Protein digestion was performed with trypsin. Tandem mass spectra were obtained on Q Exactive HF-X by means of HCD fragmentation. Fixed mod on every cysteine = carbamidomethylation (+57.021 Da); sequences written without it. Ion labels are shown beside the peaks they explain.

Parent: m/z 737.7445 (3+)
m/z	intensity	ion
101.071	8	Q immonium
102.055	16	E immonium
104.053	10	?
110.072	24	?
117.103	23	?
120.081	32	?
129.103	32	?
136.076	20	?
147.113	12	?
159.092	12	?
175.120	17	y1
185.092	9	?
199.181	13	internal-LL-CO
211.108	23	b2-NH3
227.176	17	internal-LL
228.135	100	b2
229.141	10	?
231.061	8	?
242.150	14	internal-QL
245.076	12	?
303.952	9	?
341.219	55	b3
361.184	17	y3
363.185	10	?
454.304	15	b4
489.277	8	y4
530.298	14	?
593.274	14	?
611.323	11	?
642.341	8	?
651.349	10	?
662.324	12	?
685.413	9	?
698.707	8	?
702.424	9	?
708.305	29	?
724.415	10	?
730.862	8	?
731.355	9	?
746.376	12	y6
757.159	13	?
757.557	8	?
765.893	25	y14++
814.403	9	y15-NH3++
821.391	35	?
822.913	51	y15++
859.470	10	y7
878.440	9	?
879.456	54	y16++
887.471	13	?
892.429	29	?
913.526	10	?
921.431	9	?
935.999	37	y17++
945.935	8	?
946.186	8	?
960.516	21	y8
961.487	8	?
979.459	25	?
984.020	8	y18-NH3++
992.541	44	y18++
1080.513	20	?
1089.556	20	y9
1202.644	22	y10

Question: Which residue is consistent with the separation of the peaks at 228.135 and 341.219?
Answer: The step is 113.084; leucine or isoleucine (L/I) has residue mass 113.084 and matches it.

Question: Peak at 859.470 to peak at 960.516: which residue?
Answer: The observed gap, 101.046, agrees with the residue mass of threonine (T), 101.048.

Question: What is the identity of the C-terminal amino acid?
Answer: That is arginine (R).

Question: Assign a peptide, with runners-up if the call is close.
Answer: {"VQLLLNGGDVLETLQEKGER": 0.90}

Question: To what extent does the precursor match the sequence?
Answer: The error is +9.5 ppm relative to the theoretical m/z of 737.7375.

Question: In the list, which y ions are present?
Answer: y1, y3, y4, y6, y7, y8, y9, y10, y14, y15, y16, y17 and y18.